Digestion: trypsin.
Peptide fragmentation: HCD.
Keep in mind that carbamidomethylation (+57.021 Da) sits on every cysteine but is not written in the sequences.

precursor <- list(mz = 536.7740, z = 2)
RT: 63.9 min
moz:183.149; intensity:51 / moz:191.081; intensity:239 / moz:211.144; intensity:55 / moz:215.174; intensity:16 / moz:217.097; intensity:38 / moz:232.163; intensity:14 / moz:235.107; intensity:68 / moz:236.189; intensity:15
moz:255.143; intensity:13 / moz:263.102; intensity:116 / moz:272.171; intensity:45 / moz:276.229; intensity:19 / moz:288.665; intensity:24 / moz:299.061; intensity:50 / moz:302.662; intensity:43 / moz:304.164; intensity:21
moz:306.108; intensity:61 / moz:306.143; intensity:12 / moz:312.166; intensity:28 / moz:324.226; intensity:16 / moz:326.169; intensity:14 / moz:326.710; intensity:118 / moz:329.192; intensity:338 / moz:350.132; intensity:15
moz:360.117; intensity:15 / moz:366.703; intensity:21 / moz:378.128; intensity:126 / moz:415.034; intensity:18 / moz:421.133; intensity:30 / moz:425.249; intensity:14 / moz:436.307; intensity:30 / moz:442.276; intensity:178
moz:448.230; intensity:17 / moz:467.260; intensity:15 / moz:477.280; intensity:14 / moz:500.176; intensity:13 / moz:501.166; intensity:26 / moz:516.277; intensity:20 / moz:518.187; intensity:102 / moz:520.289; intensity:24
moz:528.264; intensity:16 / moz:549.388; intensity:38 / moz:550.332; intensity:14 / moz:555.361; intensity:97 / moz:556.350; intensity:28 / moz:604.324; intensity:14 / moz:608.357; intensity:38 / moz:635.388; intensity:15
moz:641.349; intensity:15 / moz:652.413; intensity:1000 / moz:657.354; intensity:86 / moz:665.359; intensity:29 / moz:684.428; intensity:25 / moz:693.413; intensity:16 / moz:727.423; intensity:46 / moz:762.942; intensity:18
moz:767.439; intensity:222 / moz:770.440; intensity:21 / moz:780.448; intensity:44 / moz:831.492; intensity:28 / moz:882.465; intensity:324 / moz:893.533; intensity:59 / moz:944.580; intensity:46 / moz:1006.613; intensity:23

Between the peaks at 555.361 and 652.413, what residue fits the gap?
Subtraction gives 97.052, which matches the residue mass of proline (P) (97.053).

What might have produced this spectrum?
#1 [Carbamyl]-FDDPLLGPR [99%]

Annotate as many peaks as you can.
272.171 = y2 +PR, 329.192 = y3 +G, 442.276 = y4 +L, 555.361 = y5 +L, 652.413 = y6 +P, 326.710 = y6++, 767.439 = y7 +D, 882.465 = y8 +D, 191.081 = b1 +[Carbamyl]-F, 306.108 = b2 +D, 421.133 = b3 +D, 518.187 = b4 +P, 255.143 = y2-NH3, 312.166 = y3-NH3, 425.249 = y4-NH3, 635.388 = y6-NH3, 500.176 = b4-H2O, 528.264 = precursor-NH3++, 183.149 = int PL-CO, 211.144 = int PL, 324.226 = int PLL, 326.169 = int DPL

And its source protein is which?
Leucine--tRNA ligase, cytoplasmic (LARS1, Q9P2J5), residues 1118 to 1126.